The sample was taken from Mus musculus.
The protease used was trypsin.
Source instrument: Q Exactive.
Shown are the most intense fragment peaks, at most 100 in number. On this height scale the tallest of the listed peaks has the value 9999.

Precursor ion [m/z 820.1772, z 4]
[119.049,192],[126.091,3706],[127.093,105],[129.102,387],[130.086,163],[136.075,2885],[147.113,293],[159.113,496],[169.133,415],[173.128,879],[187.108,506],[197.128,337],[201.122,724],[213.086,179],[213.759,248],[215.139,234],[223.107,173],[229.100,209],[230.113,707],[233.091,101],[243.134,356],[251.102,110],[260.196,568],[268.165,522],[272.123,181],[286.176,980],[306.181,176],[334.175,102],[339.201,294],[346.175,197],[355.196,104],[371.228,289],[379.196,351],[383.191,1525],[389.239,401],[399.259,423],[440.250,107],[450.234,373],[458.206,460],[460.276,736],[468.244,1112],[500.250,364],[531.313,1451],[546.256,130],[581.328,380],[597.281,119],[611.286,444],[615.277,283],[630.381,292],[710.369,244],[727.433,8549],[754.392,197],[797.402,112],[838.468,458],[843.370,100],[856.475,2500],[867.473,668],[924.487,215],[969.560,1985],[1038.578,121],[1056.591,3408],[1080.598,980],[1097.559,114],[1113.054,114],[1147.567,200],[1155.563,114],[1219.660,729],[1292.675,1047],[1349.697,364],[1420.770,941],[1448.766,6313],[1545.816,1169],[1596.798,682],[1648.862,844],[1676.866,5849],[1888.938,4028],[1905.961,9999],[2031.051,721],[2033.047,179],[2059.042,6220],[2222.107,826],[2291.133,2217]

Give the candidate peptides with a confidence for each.
SVVLMSHLGRPDGVPMPDK[Acetyl]YSLEPVAAELK
Chance of being right: 99%
Alternative assignments: -

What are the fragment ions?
{"imm(K(ac)-NH3)": 126.091, "imm(K(ac)-NH3) isotope": 127.093, "y1-H2O": 129.102, "y1-NH3": 130.086, "imm(Y)": 136.075, "y1": 147.113, "a2": 159.113, "VP-CO internal": 169.133, "SL-CO internal": 173.128, "b2": 187.108, "VP internal": 197.128, "SL internal": 201.122, "PD internal": 213.086, "LE-CO internal": 215.139, "YS-CO internal": 223.107, "PM internal": 229.100, "YS-H2O internal": 233.091, "LE internal": 243.134, "YS internal": 251.102, "y2": 260.196, "b3-H2O": 268.165, "DGV internal": 272.123, "b3": 286.176, "K[Acetyl]Y-CO internal": 306.181, "K[Acetyl]Y internal": 334.175, "PVAA internal": 339.201, "y3-H2O": 371.228, "PDK[Acetyl] internal": 383.191, "y3": 389.239, "b4": 399.259, "y4": 460.276, "PVAAE internal": 468.244, "y5": 531.313, "PDK[Acetyl]Y internal": 546.256, "PVAAEL internal": 581.328, "PMPDK[Acetyl] internal": 611.286, "y6": 630.381, "y7": 727.433, "b7": 754.392, "y8-H2O": 838.468, "y8": 856.475, "b8": 867.473, "b9": 924.487, "y9": 969.560, "y10-H2O": 1038.578, "y10": 1056.591, "b10": 1080.598, "y11": 1219.660, "b12": 1292.675, "b13": 1349.697, "a14": 1420.770, "b14": 1448.766, "b15": 1545.816, "a16": 1648.862, "b16": 1676.866, "b18": 1888.938, "a19": 2031.051, "b19": 2059.042, "b20": 2222.107, "b21-H2O": 2291.133}

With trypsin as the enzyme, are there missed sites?
No.